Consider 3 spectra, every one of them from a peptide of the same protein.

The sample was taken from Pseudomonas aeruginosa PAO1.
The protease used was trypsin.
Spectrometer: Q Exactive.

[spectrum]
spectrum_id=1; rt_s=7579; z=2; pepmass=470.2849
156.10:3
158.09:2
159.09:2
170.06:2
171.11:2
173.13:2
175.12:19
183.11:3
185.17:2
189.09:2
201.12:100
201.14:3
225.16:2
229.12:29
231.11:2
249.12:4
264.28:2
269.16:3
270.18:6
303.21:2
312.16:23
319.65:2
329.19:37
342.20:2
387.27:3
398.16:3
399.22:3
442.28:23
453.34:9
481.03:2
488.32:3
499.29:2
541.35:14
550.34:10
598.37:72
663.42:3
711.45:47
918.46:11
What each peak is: y1 at 175.12, y3 at 329.19, y4 at 442.28, y5 at 541.35, y6 at 598.37, y7 at 711.45, b2 at 229.12, b3 at 342.20, b4 at 399.22, y1-NH3 at 158.09, y3-NH3 at 312.16, a2 at 201.12, int LG at 171.11, int LGV at 270.18
Leading candidate: DILGVIPGR - very strong, 99%

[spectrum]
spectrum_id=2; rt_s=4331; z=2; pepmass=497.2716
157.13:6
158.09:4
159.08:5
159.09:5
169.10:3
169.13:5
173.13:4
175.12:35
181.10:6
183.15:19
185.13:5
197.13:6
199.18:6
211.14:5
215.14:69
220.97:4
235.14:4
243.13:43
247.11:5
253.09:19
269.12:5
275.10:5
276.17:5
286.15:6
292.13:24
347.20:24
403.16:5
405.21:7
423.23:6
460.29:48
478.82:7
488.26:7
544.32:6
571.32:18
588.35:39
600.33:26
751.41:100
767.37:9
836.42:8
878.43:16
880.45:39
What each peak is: y1 at 175.12, y2 at 276.17, y3 at 347.20, y4 at 460.29, y5 at 588.35, y6 at 751.41, y7 at 880.45, b2 at 243.13, y1-NH3 at 158.09, y5-NH3 at 571.32, a2 at 215.14, int LA-CO at 157.13, int LA at 185.13, int YQ at 292.13, int YQL at 405.21
Leading candidate: LEYQLATR - very strong, 99%

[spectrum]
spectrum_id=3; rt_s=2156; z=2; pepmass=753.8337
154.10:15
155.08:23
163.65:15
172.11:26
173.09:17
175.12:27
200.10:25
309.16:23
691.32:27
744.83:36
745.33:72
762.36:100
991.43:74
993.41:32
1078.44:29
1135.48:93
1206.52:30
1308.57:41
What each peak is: y1 at 175.12, y6 at 691.32, y7 at 762.36, y10 at 991.43, y11 at 1078.44, y12 at 1135.48, y13 at 1206.52, b2 at 200.10, a2 at 172.11, parent-H2O(2+) at 744.83, int AT-H2O at 155.08, int AT at 173.09
Leading candidate: QATAGSGGDAGLAC(+57.02)DR - very strong, 99%

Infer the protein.
Transaldolase (tal, Q9I047).

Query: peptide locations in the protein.
QATAGSGGDAGLACDR (54-69), DILGVIPGR (77-85), LEYQLATR (299-306).

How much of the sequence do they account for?
Coverage = 33/307 residues = 11%.